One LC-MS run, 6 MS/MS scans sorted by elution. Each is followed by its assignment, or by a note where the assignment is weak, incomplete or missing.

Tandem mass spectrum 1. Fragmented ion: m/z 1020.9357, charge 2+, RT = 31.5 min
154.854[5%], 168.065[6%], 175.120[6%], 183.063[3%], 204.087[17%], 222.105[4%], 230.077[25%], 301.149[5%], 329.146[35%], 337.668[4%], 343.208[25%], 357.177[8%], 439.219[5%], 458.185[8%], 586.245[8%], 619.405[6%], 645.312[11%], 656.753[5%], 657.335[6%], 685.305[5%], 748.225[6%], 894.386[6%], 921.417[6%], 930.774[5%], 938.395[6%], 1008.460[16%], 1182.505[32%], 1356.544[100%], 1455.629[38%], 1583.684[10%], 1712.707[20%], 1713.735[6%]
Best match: N(deam)NVEQVC(pam)C(pam)SFEC(pam)QPAR
Est. probability: 0.60
Alternative assignments: NN(deam)VEQVC(pam)C(pam)SFEC(pam)QPAR, probability 0.35
The doubt is over which residue is modified.
From protein: Collagen alpha-1(VI) chain (COL6A1, P12109); Residues: 241-256
Fragment annotation, assuming the first: {"y1": 175.120, "y3": 343.208, "y5": 645.312, "y7": 921.417, "y8": 1008.460, "y9": 1182.505, "y10": 1356.544, "y11": 1455.629, "y12": 1583.684, "y13": 1712.707, "b2": 230.077, "b3": 329.146, "b4": 458.185, "b5": 586.245, "b6": 685.305, "a3": 301.149, "int. VEQ": 357.177}

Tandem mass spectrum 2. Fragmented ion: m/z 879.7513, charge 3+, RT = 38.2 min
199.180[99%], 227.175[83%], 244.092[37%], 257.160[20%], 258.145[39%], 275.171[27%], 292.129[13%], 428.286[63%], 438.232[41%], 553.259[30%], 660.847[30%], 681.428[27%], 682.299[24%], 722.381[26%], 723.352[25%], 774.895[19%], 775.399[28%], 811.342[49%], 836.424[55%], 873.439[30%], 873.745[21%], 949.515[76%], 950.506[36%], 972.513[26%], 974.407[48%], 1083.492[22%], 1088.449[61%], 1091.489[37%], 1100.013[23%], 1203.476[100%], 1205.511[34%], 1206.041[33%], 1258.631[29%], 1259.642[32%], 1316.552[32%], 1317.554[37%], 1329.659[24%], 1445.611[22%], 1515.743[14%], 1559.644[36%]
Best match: LLTQHENIKNEIDNYEEDYQK at M+1
Est. probability: 0.85
Alternative assignments: another sequence or form, probability 0.15
Bond coverage: 15 of 20; From protein: Spectrin beta chain, non-erythrocytic 1 (SPTBN1, Q01082); Residues: 1100-1120
Fragment annotation: {"y2": 275.171, "y3": 438.232, "y4": 553.259, "y5": 682.299, "y6": 811.342, "y7": 974.407, "y8": 1088.449, "y9": 1203.476, "y10": 1316.552, "y11": 1445.611, "y12": 1559.644, "b2": 227.175, "b6": 722.381, "b7": 836.424, "b8": 949.515, "b11^2": 660.847, "b13^2": 774.895, "b18^2": 1100.013, "y2-H2O": 257.160, "y2-NH3": 258.145, "b18-NH3^2": 1091.489, "a2": 199.180, "p-NH3^3": 873.745, "int. EN": 244.092, "int. YQ": 292.129, "b13^2 M+1": 775.399, "y10 M+1": 1317.554}

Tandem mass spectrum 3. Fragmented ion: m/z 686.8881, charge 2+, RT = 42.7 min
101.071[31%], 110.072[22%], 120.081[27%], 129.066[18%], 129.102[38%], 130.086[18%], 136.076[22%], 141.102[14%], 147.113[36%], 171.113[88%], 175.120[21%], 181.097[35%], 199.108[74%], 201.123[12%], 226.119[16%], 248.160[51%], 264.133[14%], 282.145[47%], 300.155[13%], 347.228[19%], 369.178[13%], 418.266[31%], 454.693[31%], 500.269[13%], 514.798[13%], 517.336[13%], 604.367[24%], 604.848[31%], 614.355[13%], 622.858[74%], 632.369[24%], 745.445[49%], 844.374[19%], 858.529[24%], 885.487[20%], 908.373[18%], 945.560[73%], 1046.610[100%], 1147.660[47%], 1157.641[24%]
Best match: GAPTTSLIS(fo)VAVTK
Est. probability: 0.85
Alternative assignments: another sequence or form, probability 0.15
Bond coverage: 11 of 13; From protein: Alpha-aminoadipic semialdehyde dehydrogenase (ALDH7A1, P49419); Residues: 219-232
Fragment annotation: {"y1": 147.113, "y2": 248.160, "y3": 347.228, "y4": 418.266, "y5": 517.336, "y7": 745.445, "y8": 858.529, "y9": 945.560, "y10": 1046.610, "y11": 1147.660, "y12^2": 622.858, "b2": 129.066, "b3": 226.119, "y1-H2O": 129.102, "y1-NH3": 130.086, "y6-H2O": 614.355, "y10-H2O^2": 514.798, "a2": 101.071, "int. VA": 171.113, "int. PT-H2O": 181.097, "int. PT": 199.108, "int. SL": 201.123, "int. PTT-H2O": 282.145, "int. PTT": 300.155, "int. PTTSL": 500.269}

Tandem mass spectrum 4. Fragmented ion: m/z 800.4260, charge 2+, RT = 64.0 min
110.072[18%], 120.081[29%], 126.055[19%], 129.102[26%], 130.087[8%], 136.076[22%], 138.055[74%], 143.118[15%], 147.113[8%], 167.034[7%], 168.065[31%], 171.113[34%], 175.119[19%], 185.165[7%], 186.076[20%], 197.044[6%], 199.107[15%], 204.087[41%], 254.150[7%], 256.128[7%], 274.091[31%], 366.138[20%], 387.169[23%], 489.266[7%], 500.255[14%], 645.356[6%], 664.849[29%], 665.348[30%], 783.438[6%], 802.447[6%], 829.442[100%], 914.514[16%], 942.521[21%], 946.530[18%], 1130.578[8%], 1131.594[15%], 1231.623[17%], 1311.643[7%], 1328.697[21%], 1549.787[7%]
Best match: GLTPTGMLPSGVLS(fo)GGK
Est. probability: 0.85
Alternative assignments: another sequence or form, probability 0.15
Bond coverage: 9 of 16; From protein: Protein phosphatase 3 catalytic subunit alpha (PPP3CA, Q08209); Residues: 425-441
Fragment annotation: {"y1": 147.113, "y5": 489.266, "y7": 645.356, "y9": 829.442, "y10": 942.521, "y12": 1130.578, "y13": 1231.623, "y14": 1328.697, "y14^2": 664.849, "b2": 171.113, "y1-H2O": 129.102, "y1-NH3": 130.087, "b3-H2O": 254.150, "a2": 143.118, "int. PTG": 256.128, "int. PTGM": 387.169, "int. PTGML": 500.255, "y14^2 M+1": 665.348}

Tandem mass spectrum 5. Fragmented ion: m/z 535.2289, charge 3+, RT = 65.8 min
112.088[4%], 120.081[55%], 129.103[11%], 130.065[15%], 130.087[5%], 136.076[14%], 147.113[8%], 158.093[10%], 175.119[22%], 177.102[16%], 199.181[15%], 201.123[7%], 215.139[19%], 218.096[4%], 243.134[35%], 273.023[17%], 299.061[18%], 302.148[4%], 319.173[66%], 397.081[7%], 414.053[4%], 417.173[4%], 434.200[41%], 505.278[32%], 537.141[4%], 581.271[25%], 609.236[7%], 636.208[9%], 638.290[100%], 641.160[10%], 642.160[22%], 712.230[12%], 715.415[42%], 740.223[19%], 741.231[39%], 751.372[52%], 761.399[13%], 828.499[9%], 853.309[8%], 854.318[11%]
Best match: AC(pam)NLDVILGFDGSR, carrying an iron(III) ion in place of three protons (+52.911 Da) at an undetermined site
Est. probability: 0.90
Alternative assignments: none
From protein: Collagen alpha-3(VI) chain (COL6A3, P12111); Residues: 1834-1847
Fragment annotation: {"y1": 175.119, "y3": 319.173, "y4": 434.200, "y5": 581.271, "y6": 638.290, "y7": 751.372, "b5": 641.160, "b6": 740.223, "b7": 853.309, "y1-NH3": 158.093, "y3-NH3": 302.148, "y4-NH3": 417.173, "a2": 218.096, "a6": 712.230, "imm R-NH3": 112.088, "imm F": 120.081}

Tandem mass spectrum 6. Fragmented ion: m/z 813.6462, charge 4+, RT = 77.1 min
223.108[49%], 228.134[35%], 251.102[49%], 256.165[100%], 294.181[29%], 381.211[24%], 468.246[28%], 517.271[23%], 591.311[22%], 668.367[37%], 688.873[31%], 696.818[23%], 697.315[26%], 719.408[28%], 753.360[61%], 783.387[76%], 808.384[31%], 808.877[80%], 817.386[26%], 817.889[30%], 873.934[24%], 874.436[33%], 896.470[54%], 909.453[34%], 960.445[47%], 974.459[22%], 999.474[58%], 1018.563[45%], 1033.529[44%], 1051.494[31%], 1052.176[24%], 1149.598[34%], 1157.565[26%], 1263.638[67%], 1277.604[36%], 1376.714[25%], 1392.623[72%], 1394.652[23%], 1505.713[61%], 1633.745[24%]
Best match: VGVVQYSHEGTFEAIQLD(-h2o)DERIDSLSSFK
Est. probability: 0.20
Alternative assignments: VGVVQYSHEGTFEAIQLDD(-h2o)ERIDSLSSFK, probability 0.20; another sequence or form, probability 0.60
The doubt is over which residue is modified.
Fragment annotation, assuming the first: {"y2": 294.181, "y3": 381.211, "y4": 468.246, "y6": 668.367, "y7": 783.387, "y8": 896.470, "y10^2": 591.311, "y14^2": 817.889, "y15^2": 874.436, "y28^3": 1051.494, "b3": 256.165, "b9": 999.474, "b11": 1157.565}

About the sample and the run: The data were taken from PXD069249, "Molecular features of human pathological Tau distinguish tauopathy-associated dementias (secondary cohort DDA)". The sample originates from Homo sapiens. Sample details: material: brain tissue, Brodmann area 39; extract: sarkosyl-insoluble fraction; clinical group: progressive supranuclear palsy. Peptides were generated by digestion with trypsin. MS instrument: Q Exactive HF | fragmentation: HCD.